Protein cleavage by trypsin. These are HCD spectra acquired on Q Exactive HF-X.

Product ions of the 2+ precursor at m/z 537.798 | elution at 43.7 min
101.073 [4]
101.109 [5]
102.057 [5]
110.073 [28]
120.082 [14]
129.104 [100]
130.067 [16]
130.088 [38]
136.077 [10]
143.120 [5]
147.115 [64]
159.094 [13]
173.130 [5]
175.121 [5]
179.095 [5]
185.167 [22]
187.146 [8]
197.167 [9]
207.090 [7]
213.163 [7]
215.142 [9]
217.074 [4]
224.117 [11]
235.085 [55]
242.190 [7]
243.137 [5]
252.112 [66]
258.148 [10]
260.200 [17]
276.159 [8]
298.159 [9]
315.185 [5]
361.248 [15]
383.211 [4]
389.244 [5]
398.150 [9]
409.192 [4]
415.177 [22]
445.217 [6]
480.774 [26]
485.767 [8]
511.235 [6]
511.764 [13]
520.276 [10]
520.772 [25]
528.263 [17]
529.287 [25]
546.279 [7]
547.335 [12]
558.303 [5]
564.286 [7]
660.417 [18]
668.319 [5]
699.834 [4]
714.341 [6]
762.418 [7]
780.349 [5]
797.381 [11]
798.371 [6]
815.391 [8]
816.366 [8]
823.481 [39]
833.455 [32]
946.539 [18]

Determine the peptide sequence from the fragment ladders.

For the precursor at m/z 537.798 in charge state 2+, the neutral mass is 1073.581 Da.

From a start of water plus a proton (19.018), the y ions read from the C-terminal end:
y1 147.115: +128.097 = K
y2 260.200: +113.085 = L/I
y3 361.248: +101.048 = T
y4 547.335: +186.087 = W
y5 660.417: +113.082 = L/I
y6 823.481: +163.064 = Y
From the last y ion to the whole peptide (MH+): 251.11 = a gap that could be H + N

For the b series, read from the N-terminus and start from a proton (1.007):
b2 252.112: +251.105 = a gap that could be H + N
b3 415.177: +163.065 = Y
b4 528.263: +113.086 = L/I
b5 714.341: +186.078 = W
b6 815.391: +101.050 = T
The last b ion falls 241.19 short of MH+ minus water, which corresponds to a gap that could be K + L/I

These steps get as far as [251.105 Da]YLWTLK, leaving the gaps open. Mass does not tell L from I, so L stands for either.

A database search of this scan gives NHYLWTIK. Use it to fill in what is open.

Gap 251.105 -> NH (251.102)
The whole peptide comes to 1073.566 Da, against 1073.581 measured.

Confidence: very high, 99%
Peak labels:
101.109 imm K
110.073 imm H
129.104 y1-H2O
130.088 y1-NH3
136.077 imm Y
147.115 y1
159.094 imm W
187.146 internal TI-CO
215.142 internal TI
224.117 a2
235.085 b2-NH3
242.190 y2-H2O
252.112 b2
260.200 y2
361.248 y3
398.150 b3-NH3
415.177 b3
480.774 y7²⁺
511.235 b4-NH3
528.263 b4
529.287 prec-NH3²⁺
547.335 y4
564.286 internal YLWT
660.417 y5
714.341 b5
797.381 b6-H2O
798.371 b6-NH3
815.391 b6
823.481 y6